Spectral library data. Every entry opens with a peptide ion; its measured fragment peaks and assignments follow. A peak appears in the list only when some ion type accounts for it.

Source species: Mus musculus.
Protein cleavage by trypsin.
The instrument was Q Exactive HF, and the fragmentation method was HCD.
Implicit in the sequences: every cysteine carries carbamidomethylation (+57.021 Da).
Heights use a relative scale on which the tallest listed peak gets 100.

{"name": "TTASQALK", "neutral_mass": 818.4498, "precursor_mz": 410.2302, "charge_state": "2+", "data": [[718.40, 13.96, "y7"], [617.36, 51.76, "y6"], [599.35, 1.88, "y6-18"], [546.32, 28.61, "y5"], [459.29, 5.84, "y4"], [442.27, 5.62, "y4-17"], [400.22, 1.60, "int(SQAL)"], [358.17, 30.35, "int(ASQA)"], [331.23, 16.37, "y3"], [313.18, 3.05, "int(QAL)"], [287.13, 31.49, "int(ASQ)"], [269.12, 9.27, "int(ASQ-18)"], [260.20, 15.88, "y2"], [256.13, 3.94, "b3-18"], [242.19, 3.60, "y2-18"], [216.10, 11.60, "int(SQ)"], [203.10, 13.04, "b2"], [200.10, 4.69, "int(QA)"], [185.13, 1.72, "int(AL)"], [185.09, 22.99, "b2-18"], [175.11, 38.82, "a2"], [173.09, 4.43, "int(TA)"], [159.08, 8.15, "int(AS)"], [155.08, 3.63, "int(TA-18)"], [147.11, 25.90, "y1"], [145.10, 10.82, "int(TA-28)"], [141.07, 7.38, "int(AS-18)"], [130.09, 100.00, "y1-17"], [129.10, 42.50, "y1-18"]]}
Reliability: firm, 99%